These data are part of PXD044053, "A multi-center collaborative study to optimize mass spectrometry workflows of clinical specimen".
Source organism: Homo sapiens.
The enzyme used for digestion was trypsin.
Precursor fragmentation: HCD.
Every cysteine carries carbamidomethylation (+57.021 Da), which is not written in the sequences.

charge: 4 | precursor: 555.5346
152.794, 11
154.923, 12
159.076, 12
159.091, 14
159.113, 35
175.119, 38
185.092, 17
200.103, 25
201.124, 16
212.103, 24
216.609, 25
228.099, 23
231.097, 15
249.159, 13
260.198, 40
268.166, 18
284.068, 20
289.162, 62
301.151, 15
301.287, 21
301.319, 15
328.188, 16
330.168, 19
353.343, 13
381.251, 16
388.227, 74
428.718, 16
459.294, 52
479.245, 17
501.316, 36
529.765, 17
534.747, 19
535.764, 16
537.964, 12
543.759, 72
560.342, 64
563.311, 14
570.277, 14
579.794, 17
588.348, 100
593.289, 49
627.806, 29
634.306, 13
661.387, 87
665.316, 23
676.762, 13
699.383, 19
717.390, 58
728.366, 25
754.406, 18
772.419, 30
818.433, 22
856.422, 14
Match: PGLWHHQTEVSGTQTTAQLK
Estimated confidence: secure, 99%
Precursor error: -1.7 ppm
Intensity explained: 41%
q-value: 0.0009
Taxon: Homo sapiens
Measured neutral mass: 2218.109 Da
Labelled peaks:
152.794, 11 <?>
154.923, 12 <?>
159.076, 12 <?>
159.091, 14 <immonium W>
159.113, 35 <?>
175.119, 38 <?>
185.092, 17 <?>
200.103, 25 <?>
201.124, 16 <?>
212.103, 24 <?>
216.609, 25 <?>
228.099, 23 <?>
231.097, 15 <?>
249.159, 13 <?>
260.198, 40 <y2>
268.166, 18 <b3>
284.068, 20 <?>
289.162, 62 <?>
301.151, 15 <internal-TAQ>
301.287, 21 <?>
301.319, 15 <?>
328.188, 16 <?>
330.168, 19 <internal-TEV>
353.343, 13 <?>
381.251, 16 <?>
388.227, 74 <?>
428.718, 16 <b7(2+)>
459.294, 52 <y4>
479.245, 17 <b8(2+)>
501.316, 36 <?>
529.765, 17 <?>
534.747, 19 <b9-H2O(2+)>
535.764, 16 <?>
537.964, 12 <?>
543.759, 72 <b9(2+)>
560.342, 64 <y5>
563.311, 14 <?>
570.277, 14 <?>
579.794, 17 <?>
588.348, 100 <?>
593.289, 49 <b10(2+)>
627.806, 29 <b11-H2O(2+)>
634.306, 13 <?>
661.387, 87 <y6>
665.316, 23 <b12(2+)>
676.762, 13 <?>
699.383, 19 <?>
717.390, 58 <?>
728.366, 25 <b6>
754.406, 18 <?>
772.419, 30 <y7-NH3>
818.433, 22 <?>
856.422, 14 <b7>